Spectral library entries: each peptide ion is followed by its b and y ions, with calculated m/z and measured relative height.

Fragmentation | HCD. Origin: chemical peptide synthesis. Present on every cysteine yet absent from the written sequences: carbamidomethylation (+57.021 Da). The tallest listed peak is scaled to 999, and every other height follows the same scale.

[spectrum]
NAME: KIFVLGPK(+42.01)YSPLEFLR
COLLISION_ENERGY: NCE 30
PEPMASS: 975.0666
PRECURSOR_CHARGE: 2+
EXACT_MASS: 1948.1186
175.119 = 40 (y1); 242.186 = 40 (b2); 288.203 = 20 (y2); 389.255 = 70 (b3); 435.271 = 60 (y3)
488.323 = 130 (b4); 601.407 = 230 (b5); 646.356 = 90 (y10²⁺); 658.429 = 130 (b6); 674.867 = 80 (y11²⁺)
731.409 = 60 (y12²⁺); 774.451 = 80 (y6); 854.477 = 30 (y14²⁺); 861.483 = 130 (y7); 925.587 = 20 (b8)
1024.546 = 130 (y8); 1088.650 = 30 (b9); 1175.682 = 30 (b10); 1194.652 = 30 (y9); 1291.704 = 460 (y10)
1348.726 = 999 (y11); 1461.810 = 380 (y12); 1560.878 = 110 (y13); 1707.947 = 70 (y14)

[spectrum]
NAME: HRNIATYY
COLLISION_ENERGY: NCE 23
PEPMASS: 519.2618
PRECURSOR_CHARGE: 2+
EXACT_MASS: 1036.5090
182.081 = 390 (y1); 294.167 = 40 (b2); 296.669 = 80 (b5²⁺); 345.145 = 549 (y2); 347.193 = 529 (b6²⁺)
408.210 = 20 (b3); 428.725 = 999 (b7²⁺); 446.192 = 70 (y3); 517.229 = 30 (y4); 521.294 = 140 (b4)
592.331 = 360 (b5); 693.379 = 789 (b6); 744.356 = 20 (y6); 856.442 = 539 (b7); 900.457 = 40 (y7)

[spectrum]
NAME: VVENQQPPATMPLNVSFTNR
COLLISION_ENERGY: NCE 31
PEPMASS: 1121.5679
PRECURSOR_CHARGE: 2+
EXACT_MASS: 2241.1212
175.119 = 20 (y1); 199.144 = 70 (b2); 289.162 = 20 (y2); 328.187 = 40 (b3); 390.210 = 40 (y3)
442.230 = 70 (b4); 537.278 = 30 (y4); 570.288 = 130 (b5); 624.310 = 130 (y5); 698.347 = 100 (b6)
723.378 = 50 (y6); 724.372 = 50 (y13²⁺); 772.898 = 589 (y14²⁺); 837.421 = 60 (y7); 950.505 = 20 (y8)
1047.558 = 410 (y9); 1178.599 = 130 (y10); 1279.646 = 90 (y11); 1350.683 = 40 (y12); 1447.736 = 180 (y13)
1544.789 = 999 (y14); 1672.848 = 50 (y15)

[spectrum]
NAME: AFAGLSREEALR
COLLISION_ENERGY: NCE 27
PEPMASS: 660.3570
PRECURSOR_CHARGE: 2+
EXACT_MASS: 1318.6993
175.119 = 999 (y1); 219.113 = 470 (b2); 288.203 = 50 (y2); 290.150 = 110 (b3); 347.171 = 150 (b4)
359.240 = 729 (y3); 460.255 = 90 (b5); 488.283 = 440 (y4); 515.786 = 110 (y9²⁺); 516.759 = 50 (b10²⁺)
547.287 = 40 (b6); 551.304 = 180 (y10²⁺); 617.325 = 140 (y5); 624.838 = 80 (y11²⁺); 703.389 = 130 (b7)
832.431 = 290 (b8); 961.474 = 669 (b9); 1032.511 = 280 (b10); 1145.595 = 879 (b11)

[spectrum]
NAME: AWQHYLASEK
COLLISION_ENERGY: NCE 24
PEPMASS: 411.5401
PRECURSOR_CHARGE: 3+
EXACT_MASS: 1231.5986
147.113 = 250 (y1); 258.124 = 461 (b2); 262.124 = 38 (b4²⁺); 276.155 = 96 (y2); 355.690 = 19 (y6²⁺)
363.187 = 211 (y3); 424.219 = 461 (y7²⁺); 434.225 = 615 (y4); 488.248 = 327 (y8²⁺); 523.241 = 77 (b4)
543.754 = 38 (b9²⁺); 547.309 = 442 (y5); 581.288 = 999 (y9²⁺); 686.305 = 77 (b5); 710.372 = 538 (y6)
799.389 = 38 (b6); 847.431 = 384 (y7)

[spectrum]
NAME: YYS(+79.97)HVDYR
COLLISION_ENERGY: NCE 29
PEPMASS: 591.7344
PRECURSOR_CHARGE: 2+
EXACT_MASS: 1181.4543
175.119 = 60 (y1); 327.134 = 50 (b2); 338.182 = 999 (y2); 345.172 = 70 (y5²⁺); 428.671 = 60 (y6²⁺)
453.209 = 120 (y3); 494.132 = 20 (b3); 510.203 = 10 (y7²⁺); 552.278 = 140 (y4); 689.337 = 120 (y5)
730.260 = 30 (b5); 845.287 = 60 (b6); 856.335 = 60 (y6)

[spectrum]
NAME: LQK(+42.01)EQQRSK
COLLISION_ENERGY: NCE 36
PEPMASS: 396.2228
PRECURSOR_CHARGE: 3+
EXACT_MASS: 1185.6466
147.113 = 220 (y1); 234.145 = 170 (y2); 242.150 = 70 (b2); 390.246 = 260 (y3); 473.259 = 210 (y7²⁺)
518.305 = 529 (y4); 646.363 = 799 (y5); 775.406 = 999 (y6); 945.511 = 180 (y7)

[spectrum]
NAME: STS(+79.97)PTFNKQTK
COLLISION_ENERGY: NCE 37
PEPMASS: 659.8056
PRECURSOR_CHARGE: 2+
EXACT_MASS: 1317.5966
147.113 = 400 (y1); 189.087 = 270 (b2); 248.160 = 509 (y2); 356.085 = 80 (b3); 376.219 = 230 (y3)
383.216 = 30 (y6²⁺); 433.740 = 120 (y7²⁺); 482.267 = 759 (y8²⁺); 504.314 = 250 (y4); 618.357 = 410 (y5)
765.425 = 809 (y6); 866.473 = 410 (y7); 963.526 = 999 (y8)